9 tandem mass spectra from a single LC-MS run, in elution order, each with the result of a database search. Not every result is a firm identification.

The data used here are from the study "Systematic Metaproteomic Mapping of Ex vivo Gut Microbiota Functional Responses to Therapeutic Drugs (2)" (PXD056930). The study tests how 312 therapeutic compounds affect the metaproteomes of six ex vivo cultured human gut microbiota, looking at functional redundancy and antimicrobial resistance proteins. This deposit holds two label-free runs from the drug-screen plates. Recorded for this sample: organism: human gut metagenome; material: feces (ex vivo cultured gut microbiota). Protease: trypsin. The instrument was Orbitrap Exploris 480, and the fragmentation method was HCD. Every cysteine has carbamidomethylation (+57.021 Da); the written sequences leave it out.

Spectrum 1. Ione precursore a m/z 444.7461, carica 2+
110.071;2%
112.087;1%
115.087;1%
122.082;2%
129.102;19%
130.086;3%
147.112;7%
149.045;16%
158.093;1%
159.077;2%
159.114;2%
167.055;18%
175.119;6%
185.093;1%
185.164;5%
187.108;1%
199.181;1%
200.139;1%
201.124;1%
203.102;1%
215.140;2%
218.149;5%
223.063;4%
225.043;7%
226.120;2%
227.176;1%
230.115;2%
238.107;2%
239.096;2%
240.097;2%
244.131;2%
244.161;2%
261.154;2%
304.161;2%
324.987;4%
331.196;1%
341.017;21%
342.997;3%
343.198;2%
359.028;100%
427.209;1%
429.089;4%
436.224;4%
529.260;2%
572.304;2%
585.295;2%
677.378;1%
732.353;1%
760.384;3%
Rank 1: KGEDVVNK
Confidence in the match: 0.90
Intensity explained: 16%
Assigned peaks: 129.102 y1-H2O+ | 147.112 y1+ | 436.224 precursor-NH3++ | 760.384 y7+ | 130.086 y1-NH3+ | 261.154 y2+ | 244.131 y2-NH3+ | 343.198 y3-NH3+ | 529.260 b5+

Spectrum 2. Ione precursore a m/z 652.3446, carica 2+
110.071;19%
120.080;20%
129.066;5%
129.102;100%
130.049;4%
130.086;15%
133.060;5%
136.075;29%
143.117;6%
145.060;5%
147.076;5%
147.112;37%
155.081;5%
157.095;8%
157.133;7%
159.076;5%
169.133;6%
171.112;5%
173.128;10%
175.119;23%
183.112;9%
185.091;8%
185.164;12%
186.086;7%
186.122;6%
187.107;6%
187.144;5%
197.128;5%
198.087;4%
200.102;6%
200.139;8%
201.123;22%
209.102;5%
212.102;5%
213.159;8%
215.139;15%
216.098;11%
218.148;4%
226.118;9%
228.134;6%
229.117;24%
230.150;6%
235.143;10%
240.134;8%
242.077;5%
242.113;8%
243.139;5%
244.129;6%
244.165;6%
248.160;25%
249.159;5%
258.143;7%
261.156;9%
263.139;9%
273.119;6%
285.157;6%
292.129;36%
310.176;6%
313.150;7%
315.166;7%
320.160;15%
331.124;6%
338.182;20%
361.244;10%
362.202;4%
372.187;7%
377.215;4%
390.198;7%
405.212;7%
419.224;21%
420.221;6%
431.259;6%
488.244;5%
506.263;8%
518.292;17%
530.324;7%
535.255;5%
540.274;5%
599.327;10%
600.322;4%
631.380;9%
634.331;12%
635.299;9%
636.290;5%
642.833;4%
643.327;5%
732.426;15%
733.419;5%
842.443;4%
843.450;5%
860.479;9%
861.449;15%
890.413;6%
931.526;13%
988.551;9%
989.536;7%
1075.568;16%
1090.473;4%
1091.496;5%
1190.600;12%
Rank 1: IDSGAQTIVGTNK
Confidence in the match: 0.99
Intensity explained: 38%
Assigned peaks: 129.102 y1-H2O+ | 147.112 y1+ | 229.117 b2+ | 201.123 a2+ | 419.224 y4+ | 518.292 y5+ | 1075.568 y11+ | 130.086 y1-NH3+ | 732.426 y7+ | 931.526 y9+ | 1190.600 y12+ | 216.098 SGA internal | 860.479 y8+ | 988.551 y10+ | 631.380 y6+ | 261.156 y2+ | 240.134 VGT-H2O internal | 372.187 VGTN internal | 258.143 VGT internal | 273.119 GTN internal | 331.124 DSGA internal | 244.129 y2-NH3+ | 843.450 y8-NH3+ | 198.087 SGA-H2O internal | 362.202 y3+

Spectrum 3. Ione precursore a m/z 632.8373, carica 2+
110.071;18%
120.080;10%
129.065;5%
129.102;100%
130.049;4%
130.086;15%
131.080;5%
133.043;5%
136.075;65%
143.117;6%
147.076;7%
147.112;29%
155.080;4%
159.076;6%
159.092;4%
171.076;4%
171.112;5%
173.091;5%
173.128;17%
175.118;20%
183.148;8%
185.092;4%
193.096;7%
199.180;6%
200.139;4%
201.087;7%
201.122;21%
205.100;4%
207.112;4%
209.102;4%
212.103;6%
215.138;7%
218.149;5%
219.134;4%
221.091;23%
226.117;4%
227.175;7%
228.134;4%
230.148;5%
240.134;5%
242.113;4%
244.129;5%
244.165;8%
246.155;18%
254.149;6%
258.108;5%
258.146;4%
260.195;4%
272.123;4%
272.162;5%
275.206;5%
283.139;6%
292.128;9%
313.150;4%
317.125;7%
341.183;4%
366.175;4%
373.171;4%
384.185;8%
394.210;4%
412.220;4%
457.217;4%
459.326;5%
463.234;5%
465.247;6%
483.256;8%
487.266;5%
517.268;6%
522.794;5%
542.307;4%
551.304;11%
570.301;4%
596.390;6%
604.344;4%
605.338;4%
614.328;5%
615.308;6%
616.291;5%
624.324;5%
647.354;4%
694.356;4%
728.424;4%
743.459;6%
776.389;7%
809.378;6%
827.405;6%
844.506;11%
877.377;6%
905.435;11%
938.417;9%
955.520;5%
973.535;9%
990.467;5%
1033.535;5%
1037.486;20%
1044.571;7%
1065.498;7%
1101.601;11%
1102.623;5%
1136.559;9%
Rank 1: YGAETFHALKK
Confidence in the match: 0.99
Intensity explained: 45%
Assigned peaks: 129.102 y1-H2O+ | 136.075 Y immonium | 147.112 y1+ | 221.091 b2+ | 110.071 H immonium | 130.086 y1-NH3+ | 1101.601 y10+ | 844.506 y7+ | 551.304 y10++ | 120.080 F immonium | 292.128 b3+ | 973.535 y8+ | 1044.571 y9+ | 193.096 a2+ | 596.390 y5+ | 743.459 y6+ | 877.377 b8+ | 955.520 y8-H2O+ | 624.324 precursor-NH3++ | 522.794 y9++ | 990.467 b9+ | 275.206 y2+ | 258.108 GAE internal | 459.326 y4+ | 542.307 y10-H2O++ | 457.217 TFHA internal

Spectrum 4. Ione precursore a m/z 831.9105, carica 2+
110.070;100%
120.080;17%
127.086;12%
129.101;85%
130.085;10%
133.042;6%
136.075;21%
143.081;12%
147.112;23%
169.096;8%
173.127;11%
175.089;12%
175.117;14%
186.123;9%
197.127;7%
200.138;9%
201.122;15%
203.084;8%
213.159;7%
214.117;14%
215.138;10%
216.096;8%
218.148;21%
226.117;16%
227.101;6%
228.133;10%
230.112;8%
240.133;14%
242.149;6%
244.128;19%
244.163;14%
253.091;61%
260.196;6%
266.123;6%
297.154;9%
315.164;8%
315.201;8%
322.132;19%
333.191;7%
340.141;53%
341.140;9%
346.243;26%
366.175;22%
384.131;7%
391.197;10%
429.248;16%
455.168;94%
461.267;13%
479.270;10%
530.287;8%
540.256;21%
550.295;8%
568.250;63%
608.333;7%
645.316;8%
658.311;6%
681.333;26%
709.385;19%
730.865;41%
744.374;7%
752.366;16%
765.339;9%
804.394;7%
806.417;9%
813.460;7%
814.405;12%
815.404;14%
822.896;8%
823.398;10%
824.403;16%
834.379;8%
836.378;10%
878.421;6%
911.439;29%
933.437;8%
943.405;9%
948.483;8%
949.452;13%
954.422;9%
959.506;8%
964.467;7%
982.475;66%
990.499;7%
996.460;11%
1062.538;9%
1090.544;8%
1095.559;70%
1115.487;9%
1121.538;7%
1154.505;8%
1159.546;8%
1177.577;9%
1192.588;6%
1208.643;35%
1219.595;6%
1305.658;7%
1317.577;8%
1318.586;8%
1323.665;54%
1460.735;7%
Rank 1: AMHDIIASDTFDKAK
Confidence in the match: 0.75
Not ruled out: AMHDLIASDTFDKAK, 0.25
I/L variants: identical fragment masses.
Assigned peaks (first sequence): 110.070 H immonium | 455.168 b4+ | 129.101 y1-H2O+ | 1095.559 y10+ | 982.475 y9+ | 568.250 b5+ | 253.091 HD internal | 1323.665 y12+ | 340.141 b3+ | 730.865 y13++ | 1208.643 y11+ | 911.439 y8+ | 681.333 b6+ | 346.243 y3+ | 147.112 y1+ | 366.175 HDI internal | 218.148 y2+ | 540.256 a5+ | 322.132 b3-H2O+ | 244.128 DK internal | 709.385 y6+ | 120.080 F immonium | 752.366 b7+ | 824.403 y7+ | 201.122 y2-NH3+ | 461.267 y4+ | 175.089 a2+ | 130.085 y1-NH3+ | 823.398 precursor-NH3++ | 391.197 FDK internal | 954.422 b9+ | 200.138 y2-H2O+ | 822.896 precursor-H2O++ | 1318.586 b12+ 13C | 315.164 DKA internal | 203.084 b2+ | 1317.577 b12+ | 384.131 MHD internal | 1305.658 y12-H2O+ | 964.467 y9-H2O+ | 608.333 y5+ | 1460.735 y13+

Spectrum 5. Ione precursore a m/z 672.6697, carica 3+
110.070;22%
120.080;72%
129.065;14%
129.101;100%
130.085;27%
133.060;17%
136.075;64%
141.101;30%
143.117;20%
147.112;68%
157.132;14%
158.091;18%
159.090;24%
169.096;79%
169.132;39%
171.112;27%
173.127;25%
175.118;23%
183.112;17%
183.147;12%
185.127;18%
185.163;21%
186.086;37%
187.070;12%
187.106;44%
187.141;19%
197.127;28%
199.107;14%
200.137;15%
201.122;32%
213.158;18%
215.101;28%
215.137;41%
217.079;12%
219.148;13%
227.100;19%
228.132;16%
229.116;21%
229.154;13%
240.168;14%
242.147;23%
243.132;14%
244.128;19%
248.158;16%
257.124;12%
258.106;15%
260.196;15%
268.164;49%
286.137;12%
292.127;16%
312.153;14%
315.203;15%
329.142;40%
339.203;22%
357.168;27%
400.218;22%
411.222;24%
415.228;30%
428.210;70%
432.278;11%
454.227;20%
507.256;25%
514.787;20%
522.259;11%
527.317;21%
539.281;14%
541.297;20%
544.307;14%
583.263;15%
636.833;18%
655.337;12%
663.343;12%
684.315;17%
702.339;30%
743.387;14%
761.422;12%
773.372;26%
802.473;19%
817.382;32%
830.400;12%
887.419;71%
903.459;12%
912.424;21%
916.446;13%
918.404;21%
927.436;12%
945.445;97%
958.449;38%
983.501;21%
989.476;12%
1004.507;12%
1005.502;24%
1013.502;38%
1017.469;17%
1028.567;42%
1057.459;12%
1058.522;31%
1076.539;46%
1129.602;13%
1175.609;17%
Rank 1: KDIGLTDSDLAGQYQYTK
Confidence in the match: 0.99
Intensity explained: 30%
Assigned peaks: 129.101 y1-H2O+ | 945.445 b9+ | 887.419 y7+ | 147.112 y1+ | 136.075 Y immonium | 958.449 y8+ | 1058.522 b10+ | 702.339 y5+ | 130.085 y1-NH3+ | 411.222 y3+ | 242.147 LAG internal | 339.203 b3-H2O+ | 527.317 b5+ | 227.100 b2-NH3+ | 244.128 b2+ | 248.158 y2+ | 199.107 b4-NH3++ | 539.281 y4+ | 743.387 b7+ | 257.124 AGQ internal | 830.400 y6+ | 927.436 b9-H2O+ | 286.137 DIG internal | 522.259 y4-NH3+

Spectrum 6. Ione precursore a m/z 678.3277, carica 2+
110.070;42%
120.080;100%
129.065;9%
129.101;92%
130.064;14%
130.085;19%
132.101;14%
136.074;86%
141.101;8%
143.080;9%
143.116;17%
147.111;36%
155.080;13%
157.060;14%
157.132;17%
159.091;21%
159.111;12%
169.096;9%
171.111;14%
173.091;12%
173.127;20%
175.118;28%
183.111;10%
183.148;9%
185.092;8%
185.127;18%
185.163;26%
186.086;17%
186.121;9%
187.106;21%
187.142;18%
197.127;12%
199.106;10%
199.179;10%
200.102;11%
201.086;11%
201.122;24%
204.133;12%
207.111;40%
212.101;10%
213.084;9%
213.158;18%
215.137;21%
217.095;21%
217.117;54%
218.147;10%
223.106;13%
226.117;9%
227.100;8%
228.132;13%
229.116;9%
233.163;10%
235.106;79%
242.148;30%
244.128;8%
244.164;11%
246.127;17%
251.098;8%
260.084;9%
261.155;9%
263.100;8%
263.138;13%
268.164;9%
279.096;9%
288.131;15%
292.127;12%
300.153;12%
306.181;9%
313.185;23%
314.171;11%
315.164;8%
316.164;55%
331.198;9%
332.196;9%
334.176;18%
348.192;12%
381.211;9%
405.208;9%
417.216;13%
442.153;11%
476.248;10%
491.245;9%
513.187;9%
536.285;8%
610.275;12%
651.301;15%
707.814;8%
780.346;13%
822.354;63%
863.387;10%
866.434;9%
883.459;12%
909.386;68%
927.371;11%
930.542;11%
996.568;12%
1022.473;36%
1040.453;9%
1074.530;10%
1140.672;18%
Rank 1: FSVLSPDNDAYK
Confidence in the match: 0.99
Intensity explained: 41%
Assigned peaks: 120.080 F immonium | 129.101 y1-H2O+ | 136.074 Y immonium | 235.106 b2+ | 909.386 y8+ | 822.354 y7+ | 316.164 b3-H2O+ | 207.111 a2+ | 1022.473 y9+ | 147.111 y1+ | 217.095 b2-H2O+ | 130.085 y1-NH3+ | 334.176 b3+ | 610.275 y5+ | 442.153 PDND internal | 513.187 PDNDA internal | 381.211 y3+ | 306.181 a3+

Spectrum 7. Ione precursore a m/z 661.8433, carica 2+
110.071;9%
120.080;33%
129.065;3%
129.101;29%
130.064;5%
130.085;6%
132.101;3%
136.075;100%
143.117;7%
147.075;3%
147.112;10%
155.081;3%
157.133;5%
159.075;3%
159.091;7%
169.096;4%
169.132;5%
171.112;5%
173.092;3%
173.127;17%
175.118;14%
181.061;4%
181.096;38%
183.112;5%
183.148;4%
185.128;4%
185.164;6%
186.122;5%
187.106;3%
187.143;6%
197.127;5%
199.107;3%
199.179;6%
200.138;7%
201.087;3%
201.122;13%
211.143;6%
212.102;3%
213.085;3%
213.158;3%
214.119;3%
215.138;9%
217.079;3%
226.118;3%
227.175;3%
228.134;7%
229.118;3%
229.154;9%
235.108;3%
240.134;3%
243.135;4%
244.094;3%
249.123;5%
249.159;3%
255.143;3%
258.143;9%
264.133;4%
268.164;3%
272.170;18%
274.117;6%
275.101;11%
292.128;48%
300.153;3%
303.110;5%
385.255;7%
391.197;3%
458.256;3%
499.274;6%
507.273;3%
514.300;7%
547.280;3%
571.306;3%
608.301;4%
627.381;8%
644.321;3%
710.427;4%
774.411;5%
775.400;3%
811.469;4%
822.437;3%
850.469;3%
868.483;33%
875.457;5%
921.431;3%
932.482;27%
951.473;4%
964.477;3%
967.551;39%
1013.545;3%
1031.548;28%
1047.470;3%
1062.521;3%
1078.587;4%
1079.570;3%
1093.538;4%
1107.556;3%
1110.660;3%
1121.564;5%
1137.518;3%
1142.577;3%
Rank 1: YQVGTM[+15.9949]IEIPR
Confidence in the match: 0.99
Intensity explained: 48%
Assigned peaks: 136.075 Y immonium | 292.128 b2+ | 967.551 y9-CH4SO+ | 868.483 y8-CH4SO+ | 1031.548 y9+ | 932.482 y8+ | 272.170 y2+ | 175.118 y1+ | 275.101 b2-NH3+ | 258.143 VGT internal | 627.381 y5+ | 385.255 y3+ | 514.300 y4+ | 274.117 b2-H2O+ | 774.411 y6+ | 875.457 y7+ | 264.133 a2+ | 571.306 y10-H2O++ | 391.197 b3+ | 255.143 y2-NH3+ | 1013.545 y9-H2O+ | 1142.577 y10-NH3+ | 507.273 y9-H2O++ | 240.134 VGT-H2O internal

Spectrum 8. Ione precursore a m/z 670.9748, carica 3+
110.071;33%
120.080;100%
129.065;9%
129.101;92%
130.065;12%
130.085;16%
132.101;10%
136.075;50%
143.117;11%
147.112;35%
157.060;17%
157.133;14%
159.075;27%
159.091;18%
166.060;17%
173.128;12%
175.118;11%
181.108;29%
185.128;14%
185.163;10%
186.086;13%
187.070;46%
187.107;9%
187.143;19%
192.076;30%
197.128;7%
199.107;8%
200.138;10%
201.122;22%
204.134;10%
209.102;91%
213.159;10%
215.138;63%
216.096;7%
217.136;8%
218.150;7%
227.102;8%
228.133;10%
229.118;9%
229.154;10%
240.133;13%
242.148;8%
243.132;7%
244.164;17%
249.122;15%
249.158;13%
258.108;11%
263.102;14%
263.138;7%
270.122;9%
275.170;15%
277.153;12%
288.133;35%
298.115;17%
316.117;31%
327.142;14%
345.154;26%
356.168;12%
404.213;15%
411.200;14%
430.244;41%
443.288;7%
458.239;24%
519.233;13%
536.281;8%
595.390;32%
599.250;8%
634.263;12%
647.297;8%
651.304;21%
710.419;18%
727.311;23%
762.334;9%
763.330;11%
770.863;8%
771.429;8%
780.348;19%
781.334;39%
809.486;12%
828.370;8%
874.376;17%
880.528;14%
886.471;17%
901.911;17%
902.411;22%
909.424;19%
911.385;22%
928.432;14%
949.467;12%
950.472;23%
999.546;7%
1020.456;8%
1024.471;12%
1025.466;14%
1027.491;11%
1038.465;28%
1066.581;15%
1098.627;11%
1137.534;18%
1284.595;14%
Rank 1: AHFDAGQFVEKFDDEGAK
Confidence in the match: 0.99
Intensity explained: 40%
Assigned peaks: 120.080 F immonium | 129.101 y1-H2O+ | 209.102 b2+ | 781.334 y7+ | 147.112 y1+ | 110.071 H immonium | 181.108 a2+ | 1038.465 y9+ | 727.311 b7+ | 201.122 y2-NH3+ | 902.411 y16++ 13C | 909.424 y8+ | 1137.534 y10+ | 874.376 b8+ | 901.911 y16++ | 130.085 y1-NH3+ | 404.213 y4+ | 275.170 y3+ | 1284.595 y11+ | 519.233 y5+ | 356.168 b3+ | 634.263 y6+ | 258.108 EGA internal | 763.330 y7-H2O+ | 200.138 y2-H2O+ | 1020.456 y9-H2O+ | 828.370 y15++ | 647.297 y17+++ | 770.863 y14++ | 599.250 b6+ | 218.150 y2+

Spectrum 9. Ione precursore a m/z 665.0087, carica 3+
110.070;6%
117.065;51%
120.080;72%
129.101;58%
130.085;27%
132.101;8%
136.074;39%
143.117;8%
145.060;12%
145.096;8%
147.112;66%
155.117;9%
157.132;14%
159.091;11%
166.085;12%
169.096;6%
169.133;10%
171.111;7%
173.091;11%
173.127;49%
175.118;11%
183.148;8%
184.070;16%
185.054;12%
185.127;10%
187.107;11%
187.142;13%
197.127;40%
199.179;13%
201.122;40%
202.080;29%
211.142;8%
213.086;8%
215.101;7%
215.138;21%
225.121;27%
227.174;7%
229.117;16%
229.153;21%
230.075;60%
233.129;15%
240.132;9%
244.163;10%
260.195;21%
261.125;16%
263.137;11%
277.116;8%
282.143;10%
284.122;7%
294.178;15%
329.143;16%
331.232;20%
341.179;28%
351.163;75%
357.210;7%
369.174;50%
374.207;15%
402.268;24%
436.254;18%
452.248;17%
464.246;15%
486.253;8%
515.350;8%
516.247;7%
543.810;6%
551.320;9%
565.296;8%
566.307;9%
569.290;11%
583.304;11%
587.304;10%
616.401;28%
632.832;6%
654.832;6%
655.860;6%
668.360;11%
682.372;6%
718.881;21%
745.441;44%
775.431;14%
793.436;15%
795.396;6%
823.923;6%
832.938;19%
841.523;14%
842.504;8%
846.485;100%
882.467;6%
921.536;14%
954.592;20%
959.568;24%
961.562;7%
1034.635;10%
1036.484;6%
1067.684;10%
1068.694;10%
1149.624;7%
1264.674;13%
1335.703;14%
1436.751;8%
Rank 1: NDVDLTADDLKELVGTFK
Confidence in the match: 0.99
Intensity explained: 29%
Assigned peaks: 120.080 F immonium | 147.112 y1+ | 230.075 b2+ | 129.101 y1-H2O+ | 202.080 a2+ | 130.085 y1-NH3+ | 718.881 y13++ | 832.938 y15++ | 452.248 y4+ | 329.143 b3+ | 294.178 y2+ | 793.436 y7+ | 921.536 y8+ | 775.431 y14++ | 1335.703 y12+ | 1264.674 y11+ | 668.360 y12++ | 551.320 y5+ | 1436.751 y13+ | 486.253 DLKE internal | 357.210 DLK internal | 882.467 y16++ | 632.832 y11++ | 823.923 y15-H2O++